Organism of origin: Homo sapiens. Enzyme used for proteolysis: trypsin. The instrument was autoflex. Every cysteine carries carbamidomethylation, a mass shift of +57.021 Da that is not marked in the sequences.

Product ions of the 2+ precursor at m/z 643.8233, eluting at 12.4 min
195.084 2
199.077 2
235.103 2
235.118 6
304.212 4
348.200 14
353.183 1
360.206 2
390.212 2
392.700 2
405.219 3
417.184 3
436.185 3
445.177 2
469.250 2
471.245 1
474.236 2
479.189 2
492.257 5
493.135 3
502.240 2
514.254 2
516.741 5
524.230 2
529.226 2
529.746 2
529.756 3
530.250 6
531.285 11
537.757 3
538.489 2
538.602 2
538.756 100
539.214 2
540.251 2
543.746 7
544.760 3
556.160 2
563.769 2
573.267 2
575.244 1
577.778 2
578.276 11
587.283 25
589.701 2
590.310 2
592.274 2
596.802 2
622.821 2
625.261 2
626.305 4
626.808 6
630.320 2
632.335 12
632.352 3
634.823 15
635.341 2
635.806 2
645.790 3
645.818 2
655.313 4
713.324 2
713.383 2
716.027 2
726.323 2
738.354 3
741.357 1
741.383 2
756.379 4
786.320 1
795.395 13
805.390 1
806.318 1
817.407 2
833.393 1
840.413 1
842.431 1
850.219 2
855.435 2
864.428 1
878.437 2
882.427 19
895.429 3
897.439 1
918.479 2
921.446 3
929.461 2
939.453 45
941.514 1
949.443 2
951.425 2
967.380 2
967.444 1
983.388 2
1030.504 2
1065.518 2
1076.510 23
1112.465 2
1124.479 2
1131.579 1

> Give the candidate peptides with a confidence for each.
LPHGSYTPTGTR (prob. 99%)

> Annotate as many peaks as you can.
531.285 → y5+
632.335 → y6+
795.395 → y7+
882.427 → y8+
939.453 → y9+
1076.510 → y10+
538.756 → y10++
587.283 → y11++
348.200 → b3+
405.219 → b4+
492.257 → b5+
655.313 → b6+
514.254 → y5-NH3+
864.428 → y8-H2O+
921.446 → y9-H2O+
529.756 → y10-H2O++
530.250 → y10-NH3++
578.276 → y11-H2O++
738.354 → b7-H2O+
634.823 → p-H2O++
235.118 → int(PH)

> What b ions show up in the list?
b3, b4, b5 and b6.

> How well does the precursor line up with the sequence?
The theoretical value, m/z 643.8280, yields a relative error of -7.3 ppm.

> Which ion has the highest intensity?
The peak at m/z 538.756 comes from y10++, that is, the last 10 residues (HGSYTPTGTR), charge 2+.